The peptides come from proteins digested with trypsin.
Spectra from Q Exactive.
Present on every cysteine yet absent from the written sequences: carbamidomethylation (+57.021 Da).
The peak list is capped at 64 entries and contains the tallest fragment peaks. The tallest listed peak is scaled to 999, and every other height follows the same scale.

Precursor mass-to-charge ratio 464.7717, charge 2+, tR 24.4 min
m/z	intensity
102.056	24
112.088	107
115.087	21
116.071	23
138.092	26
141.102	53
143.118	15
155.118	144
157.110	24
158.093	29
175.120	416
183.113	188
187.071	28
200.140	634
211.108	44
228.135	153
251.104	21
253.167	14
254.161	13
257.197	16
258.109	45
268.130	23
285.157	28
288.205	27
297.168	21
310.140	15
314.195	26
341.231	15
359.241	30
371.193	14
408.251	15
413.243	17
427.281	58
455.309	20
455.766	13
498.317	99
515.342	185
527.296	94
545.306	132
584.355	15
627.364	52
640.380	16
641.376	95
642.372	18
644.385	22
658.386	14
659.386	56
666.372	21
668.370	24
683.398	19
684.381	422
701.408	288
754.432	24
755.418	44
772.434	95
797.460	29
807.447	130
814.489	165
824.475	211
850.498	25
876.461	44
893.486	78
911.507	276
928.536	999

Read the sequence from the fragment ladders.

The precursor ion at m/z 464.7717 carries charge 2+, so its neutral mass is 927.529 Da.

y ions read from the C-terminal end; the starting point is water plus a proton (19.018):
y1 175.120: +156.102 = R
y? 515.342: +340.222 = a stretch of undetermined residues
y? 644.385: +129.043 = E
y? 701.408: +57.023 = G
y? 814.489: +113.081 = L/I
Interval from the last y ion to the full peptide (MH+): 114.05 = N

For the b series, read from the N-terminus and start from a proton (1.007):
b2 228.135: +227.128 = a mass that would fit A + R, or L/I + N, or Q + V
b3 285.157: +57.022 = G
b? 754.432: +469.275 = a stretch of undetermined residues
The gap from the last b ion to the whole peptide (MH+, less water) is 156.09, which corresponds to R

So far the sequence reads NLGE[340.222]R, with masses in place of the unread parts. Mass does not tell L from I, so L stands for either.

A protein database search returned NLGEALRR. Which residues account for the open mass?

- ALR: calculated 340.222, observed 340.222
Its calculated mass is 927.525 Da, and the precursor gives 927.529.

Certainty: 0.99
Matched peaks: 175.120 y1, 515.342 y4, 644.385 y5, 701.408 y6, 814.489 y7, 228.135 b2, 285.157 b3, 754.432 b7, 157.110 y1-H2O, 158.093 y1-NH3, 314.195 y2-NH3, 427.281 y3-NH3, 498.317 y4-NH3, 627.364 y5-NH3, 683.398 y6-H2O, 684.381 y6-NH3, 797.460 y7-NH3, 211.108 b2-NH3, 268.130 b3-NH3, 200.140 a2, 455.766 precursor-H2O++, 928.536 precursor, 187.071 int GE, 258.109 int GEA, 341.231 int ALR, 371.193 int LGEA, 102.056 imm. E, 112.088 imm. R-NH3